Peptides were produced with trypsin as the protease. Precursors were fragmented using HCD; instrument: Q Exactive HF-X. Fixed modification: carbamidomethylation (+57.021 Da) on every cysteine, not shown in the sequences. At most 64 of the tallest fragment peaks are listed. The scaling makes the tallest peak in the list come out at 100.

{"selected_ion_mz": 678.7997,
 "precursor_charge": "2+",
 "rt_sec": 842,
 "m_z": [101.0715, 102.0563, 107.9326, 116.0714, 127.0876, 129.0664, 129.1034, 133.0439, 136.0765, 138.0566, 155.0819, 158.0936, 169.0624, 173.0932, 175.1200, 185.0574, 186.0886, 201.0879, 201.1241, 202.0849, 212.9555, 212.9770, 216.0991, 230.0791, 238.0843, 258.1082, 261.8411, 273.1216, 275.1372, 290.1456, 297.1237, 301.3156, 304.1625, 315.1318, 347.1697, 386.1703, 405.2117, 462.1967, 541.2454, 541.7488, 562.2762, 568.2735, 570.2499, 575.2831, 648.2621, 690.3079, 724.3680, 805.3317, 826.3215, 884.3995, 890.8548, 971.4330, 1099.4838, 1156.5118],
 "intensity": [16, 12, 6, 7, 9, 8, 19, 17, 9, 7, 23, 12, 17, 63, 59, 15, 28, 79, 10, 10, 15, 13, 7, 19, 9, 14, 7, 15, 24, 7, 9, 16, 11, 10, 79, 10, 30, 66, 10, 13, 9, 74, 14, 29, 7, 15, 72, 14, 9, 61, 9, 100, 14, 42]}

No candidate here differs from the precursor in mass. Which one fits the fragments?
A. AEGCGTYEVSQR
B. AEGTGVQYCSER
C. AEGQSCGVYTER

It is C, AEGQSCGVYTER.

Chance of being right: 0.99
Annotation: 175.1200: y1 | 304.1625: y2 | 405.2117: y3 | 568.2735: y4 | 724.3680: y6 | 884.3995: y7 | 971.4330: y8 | 1099.4838: y9 | 1156.5118: y10 | 201.0879: b2 | 258.1082: b3 | 386.1703: b4 | 158.0936: y1-NH3 | 541.2454: y9-H2O++ | 570.2499: y10-NH3++ | 173.0932: a2 | 186.0886: internal-GQ | 216.0991: internal-QS | 273.1216: internal-GQS | 297.1237: internal-EGQ-H2O | 315.1318: internal-EGQ | 101.0715: imm. Q | 102.0563: imm. E | 133.0439: imm. C(cam) | 136.0765: imm. Y | 541.7488: y9-H2O++ isotope